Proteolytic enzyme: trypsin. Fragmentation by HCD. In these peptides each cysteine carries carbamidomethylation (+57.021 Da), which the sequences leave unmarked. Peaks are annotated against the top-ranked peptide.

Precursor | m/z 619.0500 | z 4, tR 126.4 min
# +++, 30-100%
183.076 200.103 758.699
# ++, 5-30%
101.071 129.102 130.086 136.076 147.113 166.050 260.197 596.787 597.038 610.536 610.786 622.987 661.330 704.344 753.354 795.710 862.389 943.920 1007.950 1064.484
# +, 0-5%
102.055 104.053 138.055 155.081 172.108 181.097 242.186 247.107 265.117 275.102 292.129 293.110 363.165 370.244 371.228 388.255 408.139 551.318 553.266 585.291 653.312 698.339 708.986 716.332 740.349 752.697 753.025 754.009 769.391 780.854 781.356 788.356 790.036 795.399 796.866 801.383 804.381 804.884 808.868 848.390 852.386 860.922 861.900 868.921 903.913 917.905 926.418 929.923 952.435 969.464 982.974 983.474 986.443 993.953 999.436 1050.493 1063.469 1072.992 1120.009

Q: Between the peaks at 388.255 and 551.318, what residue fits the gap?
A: A gap of 163.063 fits tyrosine (Y), residue mass 163.063.

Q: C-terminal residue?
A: That is lysine (K).

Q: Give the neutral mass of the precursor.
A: Mass (neutral) 2472.171 Da, computed as (m/z − 1.00728) × 4.

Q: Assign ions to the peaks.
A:
147.113,y1 +K
260.197,y2 +I
388.255,y3 +Q
551.318,y4 +Y
769.391,y6 +SM
969.464,y8 +AE
585.291,y15+++
622.987,y16+++ +I
661.330,y17+++ +D
704.344,y18+++ +E
758.699,y19+++ +Y
801.383,y20+++ +Q
200.103,b2 +AQ
363.165,b3 +Y
129.102,y1-H2O
130.086,y1-NH3
242.186,y2-H2O
370.244,y3-H2O
371.228,y3-NH3
952.435,y8-NH3
868.921,y15-NH3++
982.974,y17-NH3++
183.076,b2-NH3
172.108,a2
292.129,internal QY
408.139,internal YED
101.071,imm Q
102.055,imm E
104.053,imm M
136.076,imm Y
983.474,y17-NH3++ isotope

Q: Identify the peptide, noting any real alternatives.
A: AQYEDIANRSRAEAESMYQIK, high

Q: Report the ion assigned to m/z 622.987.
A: The signal at m/z 622.987 is annotated y16+++: the last 16 residues (IANRSRAEAESMYQIK), charge 3+.

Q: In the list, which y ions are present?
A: y1, y2, y3, y4, y6, y8, y15, y16, y17, y18, y19 and y20.

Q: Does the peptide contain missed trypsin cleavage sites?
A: The missed-cleavage count is 2, with no cut after R9 and R11.

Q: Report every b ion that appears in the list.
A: b2 and b3.